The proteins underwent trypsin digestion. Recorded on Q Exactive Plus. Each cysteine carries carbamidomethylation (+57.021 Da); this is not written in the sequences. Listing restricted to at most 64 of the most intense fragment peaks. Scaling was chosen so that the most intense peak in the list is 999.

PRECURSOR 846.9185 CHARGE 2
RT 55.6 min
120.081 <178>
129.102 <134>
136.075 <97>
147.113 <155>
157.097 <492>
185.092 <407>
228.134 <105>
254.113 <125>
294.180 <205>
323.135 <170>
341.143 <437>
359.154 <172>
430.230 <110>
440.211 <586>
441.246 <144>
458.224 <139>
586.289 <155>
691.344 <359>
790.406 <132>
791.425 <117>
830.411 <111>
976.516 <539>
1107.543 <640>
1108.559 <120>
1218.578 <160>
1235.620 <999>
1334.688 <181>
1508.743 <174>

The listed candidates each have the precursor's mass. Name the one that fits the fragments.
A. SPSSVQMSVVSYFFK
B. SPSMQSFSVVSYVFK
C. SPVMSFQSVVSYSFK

Option: A; peptide: SPSSVQMSVVSYFFK. Compare the matched b and y ions: 14 for A, 4 for B and 4 for C.

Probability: 99%
Interpreted peaks:
* 120.081 = immonium F
* 129.102 = y1-18
* 136.075 = immonium Y
* 147.113 = y1
* 157.097 = a2
* 185.092 = b2
* 228.134 = internal VQ
* 254.113 = b3-18
* 294.180 = y2
* 341.143 = b4-18
* 359.154 = b4
* 430.230 = a5
* 440.211 = b5-18
* 441.246 = y3
* 458.224 = b5
* 586.289 = b6
* 691.344 = y5
* 790.406 = y6
* 976.516 = y8
* 1107.543 = y9
* 1218.578 = y10-17
* 1235.620 = y10
* 1334.688 = y11
* 1508.743 = y13